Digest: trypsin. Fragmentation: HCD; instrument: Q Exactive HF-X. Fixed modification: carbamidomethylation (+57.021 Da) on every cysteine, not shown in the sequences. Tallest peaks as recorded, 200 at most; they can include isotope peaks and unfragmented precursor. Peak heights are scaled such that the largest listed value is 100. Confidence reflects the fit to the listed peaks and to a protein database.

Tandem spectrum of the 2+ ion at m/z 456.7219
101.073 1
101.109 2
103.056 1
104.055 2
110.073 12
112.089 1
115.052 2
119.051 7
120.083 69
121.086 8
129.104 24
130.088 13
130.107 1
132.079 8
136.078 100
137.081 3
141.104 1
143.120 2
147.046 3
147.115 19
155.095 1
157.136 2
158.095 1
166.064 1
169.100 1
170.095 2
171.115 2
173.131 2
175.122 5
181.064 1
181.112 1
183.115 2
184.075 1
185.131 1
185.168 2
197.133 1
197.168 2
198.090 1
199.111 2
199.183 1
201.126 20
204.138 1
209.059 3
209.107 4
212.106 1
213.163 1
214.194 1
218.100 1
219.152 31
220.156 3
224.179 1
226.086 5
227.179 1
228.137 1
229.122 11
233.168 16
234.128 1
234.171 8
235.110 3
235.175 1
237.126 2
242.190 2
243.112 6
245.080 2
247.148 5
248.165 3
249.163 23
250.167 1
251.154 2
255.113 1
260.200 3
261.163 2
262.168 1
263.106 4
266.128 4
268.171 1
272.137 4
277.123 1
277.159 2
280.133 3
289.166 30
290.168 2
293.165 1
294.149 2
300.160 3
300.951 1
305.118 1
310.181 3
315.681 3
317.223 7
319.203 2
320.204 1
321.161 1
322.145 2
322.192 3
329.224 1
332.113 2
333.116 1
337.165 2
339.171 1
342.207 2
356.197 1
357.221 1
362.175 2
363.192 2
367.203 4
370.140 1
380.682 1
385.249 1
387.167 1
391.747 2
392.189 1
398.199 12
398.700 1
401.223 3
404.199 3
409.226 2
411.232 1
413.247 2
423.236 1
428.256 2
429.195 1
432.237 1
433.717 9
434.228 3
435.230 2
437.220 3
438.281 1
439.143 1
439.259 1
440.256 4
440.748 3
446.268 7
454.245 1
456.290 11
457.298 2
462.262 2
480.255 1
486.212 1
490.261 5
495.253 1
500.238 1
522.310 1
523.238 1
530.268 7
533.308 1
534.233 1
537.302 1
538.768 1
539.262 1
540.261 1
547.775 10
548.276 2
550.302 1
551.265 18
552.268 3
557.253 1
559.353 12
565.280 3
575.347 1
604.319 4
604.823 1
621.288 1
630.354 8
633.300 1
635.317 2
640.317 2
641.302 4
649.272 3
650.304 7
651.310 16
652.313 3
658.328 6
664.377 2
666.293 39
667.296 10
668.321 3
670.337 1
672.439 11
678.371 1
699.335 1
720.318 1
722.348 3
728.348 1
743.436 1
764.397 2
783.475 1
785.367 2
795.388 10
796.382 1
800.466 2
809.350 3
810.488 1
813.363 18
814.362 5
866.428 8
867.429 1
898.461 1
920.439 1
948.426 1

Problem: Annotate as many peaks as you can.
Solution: immonium R-NH3 (112.089), immonium F (120.083), immonium F isotope (121.086), y(1)-NH3 (158.095), y(1) (175.122), a(2) (219.152), a(2) isotope (220.156), b(2) (247.148), y(2)-NH3 (272.137), y(2) (289.166), y(2) isotope (290.168), b(3) (362.175), y(3)-NH3 (387.167), y(3) (404.199), y(4)-NH3 (534.233), y(4) (551.265), y(4) isotope (552.268), y(5)-NH3 (649.272), y(5) (666.293), y(5) isotope (667.296), y(6) (813.363), y(6) isotope (814.362)

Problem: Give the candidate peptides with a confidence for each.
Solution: VFDFDNR - 0.98
Likely co-fragmented peptide: YLDLAHQYGYK/3 at m/z 457.57, with y(1) (147.115), b(2) (277.159), y(2) (310.181), y(3) (367.203), b(3) (392.189), y(4) (530.268), y(5) (658.328), y(6) (795.388), y(7) (866.428)